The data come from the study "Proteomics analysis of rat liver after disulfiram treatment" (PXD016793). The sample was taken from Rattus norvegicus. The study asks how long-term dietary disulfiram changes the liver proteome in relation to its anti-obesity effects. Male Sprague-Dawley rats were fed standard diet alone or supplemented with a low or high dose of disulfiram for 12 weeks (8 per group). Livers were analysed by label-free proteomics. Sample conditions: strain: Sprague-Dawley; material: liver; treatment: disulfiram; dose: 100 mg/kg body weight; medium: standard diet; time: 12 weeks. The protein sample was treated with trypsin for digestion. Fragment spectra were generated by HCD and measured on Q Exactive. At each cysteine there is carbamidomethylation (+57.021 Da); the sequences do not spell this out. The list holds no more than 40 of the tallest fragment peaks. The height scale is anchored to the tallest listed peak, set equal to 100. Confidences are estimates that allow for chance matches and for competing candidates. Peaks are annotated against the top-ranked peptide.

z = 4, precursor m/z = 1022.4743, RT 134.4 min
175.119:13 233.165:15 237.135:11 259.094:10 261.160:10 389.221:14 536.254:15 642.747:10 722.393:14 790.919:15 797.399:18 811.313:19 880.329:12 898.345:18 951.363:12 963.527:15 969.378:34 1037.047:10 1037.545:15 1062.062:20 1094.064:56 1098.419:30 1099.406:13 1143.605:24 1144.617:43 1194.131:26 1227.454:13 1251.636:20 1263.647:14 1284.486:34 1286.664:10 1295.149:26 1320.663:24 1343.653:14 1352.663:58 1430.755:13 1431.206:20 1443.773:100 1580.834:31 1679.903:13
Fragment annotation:
* 175.119 = y(1)
* 1144.617 = y(9)
* 1443.773 = y(12)
* 722.393 = y(12)^2
* 1580.834 = y(13)
* 790.919 = y(13)^2
* 1679.903 = y(14)
* 963.527 = y(16)^2
* 1037.047 = y(17)^2
* 1094.064 = y(18)^2
* 1143.605 = y(19)^2
* 1194.131 = y(20)^2
* 1251.636 = y(21)^2
* 1295.149 = y(22)^2
* 1352.663 = y(23)^2
* 261.160 = b(2)
* 389.221 = b(3)
* 536.254 = b(4)
* 811.313 = b(6)
* 898.345 = b(7)
* 969.378 = b(8)
* 1098.419 = b(9)
* 1284.486 = b(11)
* 1062.062 = y(18)-CH4SO^2
* 1320.663 = y(23)-CH4SO^2
* 1343.653 = y(23)-H2O^2
* 880.329 = b(7)-H2O
* 951.363 = b(8)-H2O
* 233.165 = a(2)
* 237.135 = int(VH)
* 259.094 = int(EE)
* 1037.545 = y(17)^2+i
Best hit: FLQM[Oxidation]CDSAEEGVDSDTVNM[Oxidation]FVVHPTTPAQYFHLLR 99%
Theoretical neutral mass: 4085.8598 Da | Precursor error: +2.0 ppm | Matched intensity: 87% | Cleavages seen: 21 of 34 | Source protein: 2-oxoadipate dehydrogenase complex component E1 (Dhtkd1, Q4KLP0) | Residues: 716-750 | Species: Rattus norvegicus | Measured neutral mass: 4085.868 Da | Stretches of unproven order: F1-L2, C5-D6, E10-G11, F20-V21, P24-T26, P27-L34